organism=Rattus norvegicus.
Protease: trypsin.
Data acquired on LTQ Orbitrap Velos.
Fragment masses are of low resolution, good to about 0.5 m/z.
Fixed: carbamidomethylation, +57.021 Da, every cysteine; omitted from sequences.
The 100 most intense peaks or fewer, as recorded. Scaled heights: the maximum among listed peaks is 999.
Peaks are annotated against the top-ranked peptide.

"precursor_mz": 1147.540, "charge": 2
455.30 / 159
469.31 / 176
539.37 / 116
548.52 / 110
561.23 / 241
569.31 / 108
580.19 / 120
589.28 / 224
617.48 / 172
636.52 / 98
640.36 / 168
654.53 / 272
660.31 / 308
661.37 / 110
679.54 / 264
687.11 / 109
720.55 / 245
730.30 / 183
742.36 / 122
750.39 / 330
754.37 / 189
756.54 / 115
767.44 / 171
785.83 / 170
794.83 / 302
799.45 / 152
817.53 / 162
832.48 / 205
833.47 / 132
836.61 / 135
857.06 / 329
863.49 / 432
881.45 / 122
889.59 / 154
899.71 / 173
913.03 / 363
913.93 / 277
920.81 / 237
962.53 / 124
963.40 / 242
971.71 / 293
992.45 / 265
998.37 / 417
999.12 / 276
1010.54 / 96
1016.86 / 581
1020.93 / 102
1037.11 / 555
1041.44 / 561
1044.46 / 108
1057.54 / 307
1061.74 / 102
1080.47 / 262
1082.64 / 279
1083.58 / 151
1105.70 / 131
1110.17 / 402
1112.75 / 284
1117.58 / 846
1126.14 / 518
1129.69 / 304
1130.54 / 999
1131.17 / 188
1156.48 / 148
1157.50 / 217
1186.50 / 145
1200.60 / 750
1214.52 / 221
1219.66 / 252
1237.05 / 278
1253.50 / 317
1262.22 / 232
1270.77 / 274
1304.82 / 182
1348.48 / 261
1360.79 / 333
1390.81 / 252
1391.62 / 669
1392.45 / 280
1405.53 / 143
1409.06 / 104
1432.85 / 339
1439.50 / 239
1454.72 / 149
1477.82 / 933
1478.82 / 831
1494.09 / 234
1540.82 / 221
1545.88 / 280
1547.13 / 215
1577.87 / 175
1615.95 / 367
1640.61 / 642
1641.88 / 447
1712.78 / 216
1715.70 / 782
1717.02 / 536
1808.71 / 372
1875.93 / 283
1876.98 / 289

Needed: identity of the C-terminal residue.
Lysine, i.e. K.

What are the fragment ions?
y5	580.19
y6 +V	679.54
y7 +A	750.39
y8 +L	863.49
y9 +F	1010.54
y12 +DGA	1253.50
y13 +H	1390.81
y14 +S	1477.82
y15 +Y	1640.61
y17 2+ +LA	913.03
b7	654.53
b8 +Y	817.53
b10 +SH	1041.44
b11 +D	1156.48
b16	1615.95
y9-H2O	992.45
b7-H2O	636.52
b8-H2O	799.45
y14 isotope	1478.82

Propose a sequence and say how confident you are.
- GPVTDLAYSHDGAFLAVCDASK, confident